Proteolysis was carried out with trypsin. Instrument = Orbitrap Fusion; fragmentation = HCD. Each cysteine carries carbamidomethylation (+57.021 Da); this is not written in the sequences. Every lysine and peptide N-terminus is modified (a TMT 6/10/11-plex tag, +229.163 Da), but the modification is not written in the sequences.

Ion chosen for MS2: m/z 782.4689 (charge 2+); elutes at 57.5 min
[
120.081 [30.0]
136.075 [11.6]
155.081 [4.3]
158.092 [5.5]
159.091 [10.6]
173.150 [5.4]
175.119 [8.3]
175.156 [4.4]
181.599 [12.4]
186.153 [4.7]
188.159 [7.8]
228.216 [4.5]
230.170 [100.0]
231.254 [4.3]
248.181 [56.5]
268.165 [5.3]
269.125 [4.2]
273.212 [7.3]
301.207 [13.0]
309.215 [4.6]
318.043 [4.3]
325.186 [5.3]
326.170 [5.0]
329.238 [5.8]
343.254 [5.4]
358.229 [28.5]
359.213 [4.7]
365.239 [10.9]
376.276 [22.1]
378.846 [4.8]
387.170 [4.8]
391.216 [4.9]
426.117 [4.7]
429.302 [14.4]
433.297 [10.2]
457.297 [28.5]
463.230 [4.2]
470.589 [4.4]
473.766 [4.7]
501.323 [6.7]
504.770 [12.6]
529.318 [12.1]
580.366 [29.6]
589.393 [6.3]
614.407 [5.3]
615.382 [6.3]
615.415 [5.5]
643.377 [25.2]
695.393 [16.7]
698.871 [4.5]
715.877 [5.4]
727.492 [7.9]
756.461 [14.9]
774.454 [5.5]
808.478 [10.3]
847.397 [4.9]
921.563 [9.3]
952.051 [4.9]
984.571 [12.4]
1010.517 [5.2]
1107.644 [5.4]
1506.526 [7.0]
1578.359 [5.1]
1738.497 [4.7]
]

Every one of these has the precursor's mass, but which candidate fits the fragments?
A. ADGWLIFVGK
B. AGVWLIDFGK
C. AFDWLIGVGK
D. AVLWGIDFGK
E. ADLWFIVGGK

Choose B, AGVWLIDFGK. In terms of matched b and y ions, the counts are 3 for A, 13 for B, 5 for C, 8 for D and 5 for E.

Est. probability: 99%
Assigned peaks: 376.276 y1, 433.297 y2, 580.366 y3, 695.393 y4, 808.478 y5, 921.563 y6, 1107.644 y7, 301.207 b1, 358.229 b2, 457.297 b3, 643.377 b4, 756.461 b5, 984.571 b7, 273.212 a1, 429.302 a3, 615.382 a4, 120.081 immonium F, 159.091 immonium W, 230.170 intact tag